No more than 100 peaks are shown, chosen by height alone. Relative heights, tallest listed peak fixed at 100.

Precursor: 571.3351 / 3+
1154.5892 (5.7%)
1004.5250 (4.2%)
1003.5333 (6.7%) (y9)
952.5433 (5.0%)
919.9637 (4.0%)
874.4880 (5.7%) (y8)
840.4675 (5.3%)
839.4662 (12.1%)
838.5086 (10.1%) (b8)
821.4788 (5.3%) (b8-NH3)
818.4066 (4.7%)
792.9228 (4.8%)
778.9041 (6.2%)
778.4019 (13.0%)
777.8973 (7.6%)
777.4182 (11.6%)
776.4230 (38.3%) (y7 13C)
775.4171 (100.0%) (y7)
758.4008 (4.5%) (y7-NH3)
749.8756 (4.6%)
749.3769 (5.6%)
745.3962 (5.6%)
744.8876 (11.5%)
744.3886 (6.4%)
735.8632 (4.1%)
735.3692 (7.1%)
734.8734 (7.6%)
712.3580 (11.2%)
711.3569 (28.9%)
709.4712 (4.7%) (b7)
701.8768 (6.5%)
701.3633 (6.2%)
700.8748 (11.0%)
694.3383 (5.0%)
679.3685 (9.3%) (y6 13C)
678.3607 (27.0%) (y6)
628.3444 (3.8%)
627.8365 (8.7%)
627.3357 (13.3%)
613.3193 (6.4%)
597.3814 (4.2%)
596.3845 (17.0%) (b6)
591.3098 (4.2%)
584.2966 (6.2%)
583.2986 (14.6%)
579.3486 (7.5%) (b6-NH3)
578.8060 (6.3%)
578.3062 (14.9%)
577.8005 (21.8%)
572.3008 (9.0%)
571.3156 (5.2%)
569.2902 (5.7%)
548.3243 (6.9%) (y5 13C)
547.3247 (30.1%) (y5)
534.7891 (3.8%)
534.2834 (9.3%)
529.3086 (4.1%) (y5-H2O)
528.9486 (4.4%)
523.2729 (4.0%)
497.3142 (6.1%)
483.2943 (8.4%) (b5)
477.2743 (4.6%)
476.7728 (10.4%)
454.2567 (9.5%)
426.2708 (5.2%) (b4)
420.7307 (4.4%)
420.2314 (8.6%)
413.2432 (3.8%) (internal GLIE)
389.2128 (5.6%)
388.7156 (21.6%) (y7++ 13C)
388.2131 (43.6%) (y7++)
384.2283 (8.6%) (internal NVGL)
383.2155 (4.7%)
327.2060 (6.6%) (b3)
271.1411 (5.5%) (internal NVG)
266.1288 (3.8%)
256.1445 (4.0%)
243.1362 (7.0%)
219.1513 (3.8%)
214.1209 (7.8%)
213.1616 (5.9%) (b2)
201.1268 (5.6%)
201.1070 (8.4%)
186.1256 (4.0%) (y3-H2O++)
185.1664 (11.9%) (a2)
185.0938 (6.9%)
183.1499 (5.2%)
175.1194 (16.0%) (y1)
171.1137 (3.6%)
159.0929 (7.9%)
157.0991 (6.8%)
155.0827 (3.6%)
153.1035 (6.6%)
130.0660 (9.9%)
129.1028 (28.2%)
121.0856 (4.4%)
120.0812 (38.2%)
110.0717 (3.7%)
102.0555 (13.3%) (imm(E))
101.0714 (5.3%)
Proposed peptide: IVNVGLIEVPMGTTLR (99%)
PTMs: none; Elemental formula: C76H134N20O22S; Explained intensity: 43%; Protein: NADH-quinone oxidoreductase subunit F (C3Y92_00835, A0A4P6HFD4); Location: 253-268; Stretches of unproven order: I1-V2, G12-L15

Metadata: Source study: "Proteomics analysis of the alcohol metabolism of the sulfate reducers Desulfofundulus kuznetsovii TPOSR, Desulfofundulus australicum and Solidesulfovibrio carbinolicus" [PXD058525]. Recorded for this sample: material: cells; genotype: wild type; treatment: electron donor: methanol; dose: 20 mM; medium: sulfate basal medium with cobalt and vitamin B12; time: mid-exponential phase. Digestion: trypsin. Precursors were fragmented using HCD; instrument: Orbitrap Exploris 480.